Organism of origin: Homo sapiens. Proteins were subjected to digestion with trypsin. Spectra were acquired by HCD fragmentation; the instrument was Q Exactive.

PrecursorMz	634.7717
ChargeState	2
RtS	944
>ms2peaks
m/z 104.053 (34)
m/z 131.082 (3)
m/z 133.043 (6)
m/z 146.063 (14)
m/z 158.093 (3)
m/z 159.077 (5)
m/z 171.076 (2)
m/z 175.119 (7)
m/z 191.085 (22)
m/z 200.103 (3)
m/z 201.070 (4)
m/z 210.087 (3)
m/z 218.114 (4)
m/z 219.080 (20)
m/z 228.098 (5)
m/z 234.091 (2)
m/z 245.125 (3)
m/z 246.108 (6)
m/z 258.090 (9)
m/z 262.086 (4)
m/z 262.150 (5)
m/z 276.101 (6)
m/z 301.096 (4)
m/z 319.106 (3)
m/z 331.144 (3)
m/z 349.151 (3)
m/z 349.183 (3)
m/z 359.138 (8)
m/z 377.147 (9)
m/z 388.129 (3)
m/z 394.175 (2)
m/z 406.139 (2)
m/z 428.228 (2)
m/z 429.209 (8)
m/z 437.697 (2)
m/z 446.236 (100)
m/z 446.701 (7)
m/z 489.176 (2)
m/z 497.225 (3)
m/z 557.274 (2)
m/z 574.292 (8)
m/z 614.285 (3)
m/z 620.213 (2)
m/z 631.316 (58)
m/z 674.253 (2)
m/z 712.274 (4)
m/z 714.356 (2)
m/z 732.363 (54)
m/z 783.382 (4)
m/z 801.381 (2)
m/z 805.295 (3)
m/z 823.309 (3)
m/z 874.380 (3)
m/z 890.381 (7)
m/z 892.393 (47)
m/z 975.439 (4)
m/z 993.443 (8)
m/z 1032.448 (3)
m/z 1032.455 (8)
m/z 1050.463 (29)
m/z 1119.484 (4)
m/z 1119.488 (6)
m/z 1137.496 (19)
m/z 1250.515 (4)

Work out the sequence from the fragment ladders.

With a charge of 2+, the precursor at m/z 634.7717 amounts to 1267.529 Da as a neutral molecule.

From a start of water plus a proton (19.018), the y ions read from the C-terminal end:
y1 175.119: +156.101 = R
y2 262.150: +87.031 = S
y3 349.183: +87.033 = S
y4 446.236: +97.053 = P
y5 574.292: +128.056 = Q
y6 631.316: +57.024 = G
y7 732.363: +101.047 = T
y8 892.393: +160.030 = C(+57.02)
y9 993.443: +101.050 = T
y10 1050.463: +57.020 = G
y11 1137.496: +87.033 = S
From the last y ion to the whole peptide (MH+): 131.04 = M

The b series goes from the N-terminus, and its starting value is a proton (1.007):
b2 219.080: +218.073 = tentatively A + M(+15.99), or M + S, order unknown
b3 276.101: +57.021 = G
b4 377.147: +101.046 = T
b? 823.309: +446.162 = a gap, not read here

The matched peptide reads MSGTC(+57.02)TGQPSSR and has a calculated mass of 1267.529 Da.

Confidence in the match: 0.99
Peak assignments: {"y1 +R": 175.119, "y2 +S": 262.150, "y3 +S": 349.183, "y4 +P": 446.236, "y5 +Q": 574.292, "y6 +G": 631.316, "y7 +T": 732.363, "y8 +C(+57.02)": 892.393, "y8^2": 446.701, "y9 +T": 993.443, "y9^2": 497.225, "y10 +G": 1050.463, "y11 +S": 1137.496, "b2 +MS": 219.080, "b3 +G": 276.101, "b4 +T": 377.147, "b8": 823.309, "y1-NH3": 158.093, "y2-NH3": 245.125, "y4-H2O": 428.228, "y4-NH3": 429.209, "y6-NH3": 614.285, "y7-H2O": 714.356, "y8-H2O": 874.380, "y8-H2O^2": 437.697, "y9-H2O": 975.439, "y10-H2O": 1032.455, "y11-H2O": 1119.484, "b2-H2O": 201.070, "b3-H2O": 258.090, "b4-H2O": 359.138, "b6-H2O": 620.213, "b8-H2O": 805.295, "a2": 191.085, "a4": 349.151, "GT-CO internal": 131.082, "GT internal": 159.077, "SGT-H2O internal": 228.098, "TC(+57.02)-CO internal": 234.091, "SGT internal": 246.108, "TC(+57.02) internal": 262.086, "GTC(+57.02)-H2O internal": 301.096, "GTC(+57.02) internal": 319.106, "SGTC(+57.02) internal": 406.139, "Imm-M": 104.053, "Imm-C(cam)": 133.043}